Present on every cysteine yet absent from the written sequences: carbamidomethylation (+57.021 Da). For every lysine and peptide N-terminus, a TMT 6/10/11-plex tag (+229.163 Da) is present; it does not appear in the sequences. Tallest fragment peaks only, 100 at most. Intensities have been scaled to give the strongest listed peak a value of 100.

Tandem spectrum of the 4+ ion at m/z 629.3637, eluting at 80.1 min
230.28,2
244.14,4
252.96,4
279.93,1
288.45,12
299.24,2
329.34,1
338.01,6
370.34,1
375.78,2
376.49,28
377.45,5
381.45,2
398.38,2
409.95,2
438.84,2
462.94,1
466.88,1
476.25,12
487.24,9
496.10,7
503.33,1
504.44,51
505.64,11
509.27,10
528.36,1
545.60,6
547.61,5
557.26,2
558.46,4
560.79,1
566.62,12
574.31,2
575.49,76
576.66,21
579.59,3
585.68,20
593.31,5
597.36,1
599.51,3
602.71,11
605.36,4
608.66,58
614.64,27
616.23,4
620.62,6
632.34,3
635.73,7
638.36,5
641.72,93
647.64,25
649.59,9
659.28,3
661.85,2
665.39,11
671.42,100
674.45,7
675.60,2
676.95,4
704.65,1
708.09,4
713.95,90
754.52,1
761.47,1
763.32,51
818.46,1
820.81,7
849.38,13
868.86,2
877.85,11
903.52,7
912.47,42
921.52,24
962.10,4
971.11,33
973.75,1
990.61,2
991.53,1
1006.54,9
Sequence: KSHIMEIQVN(deam)GGSVAQK
How sure: 25%
Other candidates: KSHIMEIQ(deam)VNGGSVAQK - 25%
Measured neutral mass: 2513.426 Da
Annotated peaks for the leading candidate:
ion	m/z
y1 +K	376.49
y2 +Q	504.44
y2 2+	252.96
y3 +A	575.49
y3 2+	288.45
y5 2+ +SV	381.45
y8 2+ +N(deam)GG	496.10
y9 2+ +V	545.60
b7 2+	649.59
b8 3+ +Q	476.25
b9 2+ +V	763.32
b9 3+	509.27
b10 2+ +N(deam)	820.81
b11 2+ +G	849.38
b11 3+	566.62
b12 2+ +G	877.85
b12 3+	585.68
b14 3+ +SV	647.64
b15 2+ +A	1006.54
b15 3+	671.42
y3-NH3	558.46
y15 3+ or b13 3+	614.64
y1 isotope	377.45
y2 isotope	505.64
y3 isotope	576.66

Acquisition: Material from Paratrimastix pyriformis was analysed. Conditions of this sample: material: cells; tmt channels: differential centrifugation subcellular fractions (LOPIT). Proteolytic enzyme: trypsin. Instrument: Orbitrap Fusion; fragmentation: CID. Fragment masses are of low resolution, good to about 0.5 m/z.